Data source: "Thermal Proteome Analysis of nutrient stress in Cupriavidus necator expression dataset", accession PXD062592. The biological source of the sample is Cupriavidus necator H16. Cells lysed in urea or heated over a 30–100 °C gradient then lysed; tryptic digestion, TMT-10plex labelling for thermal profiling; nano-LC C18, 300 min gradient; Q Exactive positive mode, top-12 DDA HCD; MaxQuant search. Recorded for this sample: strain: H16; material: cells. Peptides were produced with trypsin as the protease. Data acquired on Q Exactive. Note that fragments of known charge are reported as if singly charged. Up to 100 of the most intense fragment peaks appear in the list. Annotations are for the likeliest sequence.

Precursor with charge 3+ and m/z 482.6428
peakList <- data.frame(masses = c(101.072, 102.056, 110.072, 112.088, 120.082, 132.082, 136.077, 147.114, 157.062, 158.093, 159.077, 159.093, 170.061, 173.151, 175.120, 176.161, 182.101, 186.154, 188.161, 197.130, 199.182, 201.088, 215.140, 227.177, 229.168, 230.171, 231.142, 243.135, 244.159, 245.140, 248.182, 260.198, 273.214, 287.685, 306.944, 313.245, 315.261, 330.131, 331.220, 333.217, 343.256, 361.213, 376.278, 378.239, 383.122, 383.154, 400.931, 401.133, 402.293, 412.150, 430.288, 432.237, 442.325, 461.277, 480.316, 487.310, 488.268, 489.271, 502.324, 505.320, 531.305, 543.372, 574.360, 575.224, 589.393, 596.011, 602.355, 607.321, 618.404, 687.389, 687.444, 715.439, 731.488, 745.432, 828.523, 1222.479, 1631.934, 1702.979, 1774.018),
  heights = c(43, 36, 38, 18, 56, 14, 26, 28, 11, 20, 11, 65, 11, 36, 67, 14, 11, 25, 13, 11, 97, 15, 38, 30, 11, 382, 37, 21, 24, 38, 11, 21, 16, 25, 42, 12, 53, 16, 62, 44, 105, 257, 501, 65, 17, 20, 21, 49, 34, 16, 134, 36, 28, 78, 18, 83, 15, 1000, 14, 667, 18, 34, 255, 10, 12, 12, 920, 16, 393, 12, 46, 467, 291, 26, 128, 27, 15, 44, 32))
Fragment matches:
- y1+, 376.28
- y2+, 505.32
- y3+, 618.40
- y4+, 731.49
- b1+, 361.21
- b2+, 489.27
- b3+, 602.36
- b4+, 715.44
- b5+, 828.52
- y2-H2O+, 487.31
- y2-H2O++, 244.16
- a1+, 333.22
- a2+, 461.28
- a3+, 574.36
- a4+, 687.44
- int(II-CO), 199.18
- int(LE-CO), 215.14
- int(II), 227.18
- int(LE), 243.14
- immonium Q, 101.07
- immonium E, 102.06
- whole tag, 230.17
Peptide: [TMT6plex]-MQIILLEK[TMT6plex] (confidence 99%)
Modified residues: a TMT 6/10/11-plex tag on the N-terminus and a TMT 6/10/11-plex tag on K8
Error: -1.9 ppm
Matched intensity: 78%
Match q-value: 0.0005
Protein match: Large ribosomal subunit protein bL9 (rplI, Q0K9E8)
Location: 1-8
Species: Cupriavidus necator
Order not shown by the fragments: none